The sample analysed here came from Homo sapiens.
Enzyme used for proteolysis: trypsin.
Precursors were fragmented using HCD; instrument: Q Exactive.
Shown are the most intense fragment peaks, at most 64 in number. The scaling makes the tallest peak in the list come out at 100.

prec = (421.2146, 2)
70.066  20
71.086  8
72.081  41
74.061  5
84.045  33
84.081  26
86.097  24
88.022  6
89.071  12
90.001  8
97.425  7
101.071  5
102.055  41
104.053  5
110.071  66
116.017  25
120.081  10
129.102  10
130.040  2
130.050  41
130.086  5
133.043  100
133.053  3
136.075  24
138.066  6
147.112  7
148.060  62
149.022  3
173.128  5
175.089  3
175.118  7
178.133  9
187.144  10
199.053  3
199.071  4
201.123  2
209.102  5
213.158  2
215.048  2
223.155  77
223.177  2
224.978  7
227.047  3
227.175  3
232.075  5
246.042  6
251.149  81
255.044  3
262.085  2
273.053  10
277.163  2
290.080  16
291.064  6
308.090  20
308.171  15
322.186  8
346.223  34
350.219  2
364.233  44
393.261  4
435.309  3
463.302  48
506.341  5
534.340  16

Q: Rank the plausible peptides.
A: HIIVAC(cam)E (prob. 95%)

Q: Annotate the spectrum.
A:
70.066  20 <unknown>
71.086  8 <unknown>
72.081  41 <imm V>
74.061  5 <unknown>
84.045  33 <imm E-H2O>
84.081  26 <unknown>
86.097  24 <imm L/I>
88.022  6 <unknown>
89.071  12 <unknown>
90.001  8 <unknown>
97.425  7 <unknown>
101.071  5 <unknown>
102.055  41 <imm E>
104.053  5 <unknown>
110.071  66 <imm H>
116.017  25 <unknown>
120.081  10 <unknown>
129.102  10 <unknown>
130.040  2 <unknown>
130.050  41 <y1-H2O>
130.086  5 <unknown>
133.043  100 <imm C(cam)>
133.053  3 <unknown>
136.075  24 <unknown>
138.066  6 <unknown>
147.112  7 <unknown>
148.060  62 <y1>
149.022  3 <unknown>
173.128  5 <unknown>
175.089  3 <unknown>
175.118  7 <unknown>
178.133  9 <unknown>
187.144  10 <unknown>
199.053  3 <unknown>
199.071  4 <unknown>
201.123  2 <unknown>
209.102  5 <unknown>
213.158  2 <internal-IV>
215.048  2 <unknown>
223.155  77 <a2>
223.177  2 <unknown>
224.978  7 <unknown>
227.047  3 <unknown>
227.175  3 <internal-II>
232.075  5 <internal-AC(cam)>
246.042  6 <unknown>
251.149  81 <b2>
255.044  3 <unknown>
262.085  2 <unknown>
273.053  10 <unknown>
277.163  2 <unknown>
290.080  16 <y2-H2O>
291.064  6 <unknown>
308.090  20 <y2>
308.171  15 <unknown>
322.186  8 <unknown>
346.223  34 <b3-H2O>
350.219  2 <unknown>
364.233  44 <b3>
393.261  4 <unknown>
435.309  3 <a4>
463.302  48 <b4>
506.341  5 <a5>
534.340  16 <b5>

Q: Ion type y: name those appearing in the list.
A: y1 and y2.

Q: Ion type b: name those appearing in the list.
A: b2, b3, b4 and b5.